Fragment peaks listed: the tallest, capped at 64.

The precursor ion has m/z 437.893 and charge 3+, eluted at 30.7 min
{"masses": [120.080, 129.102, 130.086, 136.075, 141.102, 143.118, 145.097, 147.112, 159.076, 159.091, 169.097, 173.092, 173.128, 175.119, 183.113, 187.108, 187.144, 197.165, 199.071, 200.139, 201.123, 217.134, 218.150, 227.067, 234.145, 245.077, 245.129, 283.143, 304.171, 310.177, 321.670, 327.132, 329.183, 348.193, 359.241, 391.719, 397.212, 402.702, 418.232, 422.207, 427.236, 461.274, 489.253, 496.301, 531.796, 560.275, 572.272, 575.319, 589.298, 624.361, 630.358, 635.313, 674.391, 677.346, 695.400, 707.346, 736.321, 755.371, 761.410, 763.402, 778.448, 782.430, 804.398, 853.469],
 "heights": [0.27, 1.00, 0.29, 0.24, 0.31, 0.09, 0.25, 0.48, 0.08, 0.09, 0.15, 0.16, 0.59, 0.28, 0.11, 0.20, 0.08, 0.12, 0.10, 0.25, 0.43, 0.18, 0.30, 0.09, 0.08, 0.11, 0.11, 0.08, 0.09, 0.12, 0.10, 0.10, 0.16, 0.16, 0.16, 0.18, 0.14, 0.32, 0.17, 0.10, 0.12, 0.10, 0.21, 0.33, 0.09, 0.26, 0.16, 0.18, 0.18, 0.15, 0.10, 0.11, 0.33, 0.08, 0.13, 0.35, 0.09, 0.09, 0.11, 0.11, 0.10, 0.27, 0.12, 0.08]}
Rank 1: EDLTASAQHALR 0.95
Mods: none
Chemical formula: C54H90N18O20
Theoretical neutral mass: 1310.6579 Da
Explained intensity: 20%
Neutral mass: 1310.657 Da
Peak identities:
496.301,y4+
175.119,y1+
782.430,y7+
560.275,b11-H2O++
391.719,y7++
418.232,y8-H2O++
359.241,y3+
624.361,y5+
695.400,y6+
427.236,y8++
245.077,b2+
227.067,b2-H2O+
304.171,y5-NH3++
853.469,y8+

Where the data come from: Sample conditions: organism: Dichocoenia stokesii; material: coral nubbin (tissue with skeleton). Protease: trypsin. Instrument = Orbitrap Fusion Lumos.